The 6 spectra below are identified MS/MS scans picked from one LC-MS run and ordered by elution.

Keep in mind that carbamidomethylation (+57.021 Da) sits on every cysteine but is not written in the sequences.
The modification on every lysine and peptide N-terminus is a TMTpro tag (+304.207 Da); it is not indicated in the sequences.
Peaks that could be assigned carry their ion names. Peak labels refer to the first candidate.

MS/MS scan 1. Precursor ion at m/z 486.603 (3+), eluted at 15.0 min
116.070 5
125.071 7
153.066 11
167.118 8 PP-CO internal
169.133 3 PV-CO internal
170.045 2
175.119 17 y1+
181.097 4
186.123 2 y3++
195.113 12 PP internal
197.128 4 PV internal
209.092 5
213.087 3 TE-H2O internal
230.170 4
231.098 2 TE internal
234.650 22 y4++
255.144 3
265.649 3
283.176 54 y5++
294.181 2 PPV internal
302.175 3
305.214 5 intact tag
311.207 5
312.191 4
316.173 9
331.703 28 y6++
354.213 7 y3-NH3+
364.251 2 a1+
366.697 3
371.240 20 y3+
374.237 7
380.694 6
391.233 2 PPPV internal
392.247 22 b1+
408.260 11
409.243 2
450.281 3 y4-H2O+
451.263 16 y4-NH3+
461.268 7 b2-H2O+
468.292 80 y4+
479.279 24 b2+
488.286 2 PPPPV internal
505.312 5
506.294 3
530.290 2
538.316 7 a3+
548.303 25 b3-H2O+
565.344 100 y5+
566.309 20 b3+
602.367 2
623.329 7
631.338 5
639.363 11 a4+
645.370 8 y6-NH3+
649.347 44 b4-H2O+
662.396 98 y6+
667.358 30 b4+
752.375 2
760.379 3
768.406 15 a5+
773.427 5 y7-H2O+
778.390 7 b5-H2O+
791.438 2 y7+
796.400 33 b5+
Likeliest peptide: SSSTEPPPPVR
Match confidence: 99%

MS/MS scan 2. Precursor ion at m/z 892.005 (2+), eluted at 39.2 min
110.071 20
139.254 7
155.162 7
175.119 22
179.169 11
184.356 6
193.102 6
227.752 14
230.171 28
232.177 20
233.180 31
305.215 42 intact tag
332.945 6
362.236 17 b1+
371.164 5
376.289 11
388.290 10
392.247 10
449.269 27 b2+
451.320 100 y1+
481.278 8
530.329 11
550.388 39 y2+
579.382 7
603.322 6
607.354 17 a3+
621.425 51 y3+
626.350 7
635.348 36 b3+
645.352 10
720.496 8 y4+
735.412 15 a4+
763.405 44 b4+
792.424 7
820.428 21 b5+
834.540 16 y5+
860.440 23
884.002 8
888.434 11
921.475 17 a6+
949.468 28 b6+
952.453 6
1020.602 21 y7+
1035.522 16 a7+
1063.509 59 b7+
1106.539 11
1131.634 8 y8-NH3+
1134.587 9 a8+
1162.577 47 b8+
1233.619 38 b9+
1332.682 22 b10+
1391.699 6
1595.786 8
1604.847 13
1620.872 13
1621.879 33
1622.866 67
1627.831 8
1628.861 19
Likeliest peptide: GSWQGENVAVK
Match confidence: 99%

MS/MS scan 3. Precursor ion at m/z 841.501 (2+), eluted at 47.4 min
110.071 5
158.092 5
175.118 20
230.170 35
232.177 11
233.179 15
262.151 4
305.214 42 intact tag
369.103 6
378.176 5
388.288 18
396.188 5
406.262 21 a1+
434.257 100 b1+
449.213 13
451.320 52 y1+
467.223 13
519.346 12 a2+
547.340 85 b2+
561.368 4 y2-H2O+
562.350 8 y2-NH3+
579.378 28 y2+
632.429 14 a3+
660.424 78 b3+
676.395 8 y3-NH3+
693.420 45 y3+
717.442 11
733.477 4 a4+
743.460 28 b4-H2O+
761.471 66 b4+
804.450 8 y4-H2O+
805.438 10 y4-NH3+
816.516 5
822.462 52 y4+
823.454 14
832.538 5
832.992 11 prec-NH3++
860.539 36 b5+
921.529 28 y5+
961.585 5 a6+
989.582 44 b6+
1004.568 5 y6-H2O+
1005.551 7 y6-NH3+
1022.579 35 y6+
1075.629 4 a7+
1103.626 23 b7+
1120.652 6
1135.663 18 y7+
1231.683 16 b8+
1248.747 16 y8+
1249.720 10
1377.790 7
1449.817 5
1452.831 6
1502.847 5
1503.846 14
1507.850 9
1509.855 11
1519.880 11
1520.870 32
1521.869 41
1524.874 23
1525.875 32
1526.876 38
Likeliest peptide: ELLTVENQK
Match confidence: 99%

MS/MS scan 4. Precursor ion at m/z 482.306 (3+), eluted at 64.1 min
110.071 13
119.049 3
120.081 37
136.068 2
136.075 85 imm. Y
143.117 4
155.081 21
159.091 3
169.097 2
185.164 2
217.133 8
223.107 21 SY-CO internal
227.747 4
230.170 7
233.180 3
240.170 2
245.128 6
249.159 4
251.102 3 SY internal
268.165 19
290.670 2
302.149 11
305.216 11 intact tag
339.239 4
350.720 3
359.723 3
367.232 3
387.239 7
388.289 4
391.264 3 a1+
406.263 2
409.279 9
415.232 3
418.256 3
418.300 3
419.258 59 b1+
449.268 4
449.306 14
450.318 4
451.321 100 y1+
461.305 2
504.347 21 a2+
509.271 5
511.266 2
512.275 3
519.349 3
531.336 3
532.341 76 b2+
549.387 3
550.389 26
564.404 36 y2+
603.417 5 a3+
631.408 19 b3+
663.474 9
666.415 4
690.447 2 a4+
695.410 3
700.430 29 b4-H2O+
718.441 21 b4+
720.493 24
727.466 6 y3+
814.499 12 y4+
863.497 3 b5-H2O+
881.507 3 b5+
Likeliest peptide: NLVSYLK
Match confidence: 99%

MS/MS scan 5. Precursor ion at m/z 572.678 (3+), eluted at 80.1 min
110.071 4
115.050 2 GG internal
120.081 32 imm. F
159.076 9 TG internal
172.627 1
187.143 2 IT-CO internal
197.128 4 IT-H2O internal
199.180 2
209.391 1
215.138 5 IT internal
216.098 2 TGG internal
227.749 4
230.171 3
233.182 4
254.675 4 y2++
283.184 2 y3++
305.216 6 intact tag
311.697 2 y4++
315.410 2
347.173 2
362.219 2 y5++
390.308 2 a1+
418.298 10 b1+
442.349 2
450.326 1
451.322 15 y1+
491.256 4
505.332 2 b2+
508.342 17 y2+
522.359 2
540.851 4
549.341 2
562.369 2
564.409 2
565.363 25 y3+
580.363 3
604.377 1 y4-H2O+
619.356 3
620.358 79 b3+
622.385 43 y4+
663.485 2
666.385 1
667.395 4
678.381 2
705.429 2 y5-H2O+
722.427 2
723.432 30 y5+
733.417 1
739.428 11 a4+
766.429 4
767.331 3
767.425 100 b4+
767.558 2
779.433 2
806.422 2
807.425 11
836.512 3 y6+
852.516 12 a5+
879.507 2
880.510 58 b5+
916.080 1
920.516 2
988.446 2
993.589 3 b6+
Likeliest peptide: LSDFLITGGGK
Match confidence: 99%

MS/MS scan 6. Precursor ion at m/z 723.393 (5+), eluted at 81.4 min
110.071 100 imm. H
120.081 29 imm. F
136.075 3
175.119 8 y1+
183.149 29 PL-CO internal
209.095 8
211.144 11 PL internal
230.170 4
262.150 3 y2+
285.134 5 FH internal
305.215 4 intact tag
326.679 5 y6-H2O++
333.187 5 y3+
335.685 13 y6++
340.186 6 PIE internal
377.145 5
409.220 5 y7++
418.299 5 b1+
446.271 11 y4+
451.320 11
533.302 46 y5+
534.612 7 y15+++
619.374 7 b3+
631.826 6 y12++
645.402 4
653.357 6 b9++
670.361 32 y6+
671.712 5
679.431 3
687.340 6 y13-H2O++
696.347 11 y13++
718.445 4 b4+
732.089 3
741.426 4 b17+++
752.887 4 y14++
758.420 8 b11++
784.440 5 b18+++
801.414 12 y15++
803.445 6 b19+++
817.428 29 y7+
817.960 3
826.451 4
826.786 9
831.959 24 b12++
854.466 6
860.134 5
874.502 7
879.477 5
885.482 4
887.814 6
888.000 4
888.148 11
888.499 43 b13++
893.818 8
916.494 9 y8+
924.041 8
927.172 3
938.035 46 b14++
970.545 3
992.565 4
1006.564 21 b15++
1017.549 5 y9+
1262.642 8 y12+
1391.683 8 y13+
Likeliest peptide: LNSVQSSERPLFLVHPIEGSTTVFHSLASR
Match confidence: 99%

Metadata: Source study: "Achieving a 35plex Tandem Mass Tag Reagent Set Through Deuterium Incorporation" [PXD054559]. The sample analysed here came from Homo sapiens. Experimental condition: material: cells. Digest: trypsin. Precursors were fragmented using HCD.